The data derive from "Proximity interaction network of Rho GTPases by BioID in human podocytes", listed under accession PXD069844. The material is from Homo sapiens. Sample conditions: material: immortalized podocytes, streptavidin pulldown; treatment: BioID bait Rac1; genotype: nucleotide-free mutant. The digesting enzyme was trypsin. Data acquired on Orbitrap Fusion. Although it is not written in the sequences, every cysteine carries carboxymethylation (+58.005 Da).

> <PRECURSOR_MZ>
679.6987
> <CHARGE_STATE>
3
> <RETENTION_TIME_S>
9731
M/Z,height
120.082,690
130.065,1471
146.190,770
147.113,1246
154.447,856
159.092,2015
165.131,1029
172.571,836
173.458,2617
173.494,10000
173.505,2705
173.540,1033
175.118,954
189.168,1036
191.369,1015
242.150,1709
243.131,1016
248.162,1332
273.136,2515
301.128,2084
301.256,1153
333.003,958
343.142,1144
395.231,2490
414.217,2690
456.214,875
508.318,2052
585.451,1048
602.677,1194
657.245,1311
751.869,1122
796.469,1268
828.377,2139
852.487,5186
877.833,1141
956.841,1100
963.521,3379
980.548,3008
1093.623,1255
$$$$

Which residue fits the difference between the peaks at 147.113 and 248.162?
The residue mass of threonine (T) is 101.048, which matches the gap of 101.049.

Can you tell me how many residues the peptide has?
It contains 18 residues.

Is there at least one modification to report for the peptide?
Modifications to report: none.

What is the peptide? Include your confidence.
#1 NWLSSWAVLQGSSLLFTK - very strong, 99%

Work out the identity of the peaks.
immonium F 120.082
y1 147.113
immonium W 159.092
internal-LQ 242.150
y2 248.162
a2 273.136
b2 301.128
y3 395.231
b3 414.217
y4 508.318
b7-NH3 828.377
y8 852.487
y9-NH3 963.521
y9 980.548
y10 1093.623

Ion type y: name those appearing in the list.
y1, y2, y3, y4, y8, y9 and y10.

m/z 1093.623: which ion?
You are looking at y10 at m/z 1093.623, which corresponds to the last 10 residues (LQGSSLLFTK), charge 1+.

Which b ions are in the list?
b2 and b3.

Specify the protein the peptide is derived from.
Rho GTPase-activating protein 12 (ARHGAP12, Q8IWW6), residues 485 to 502.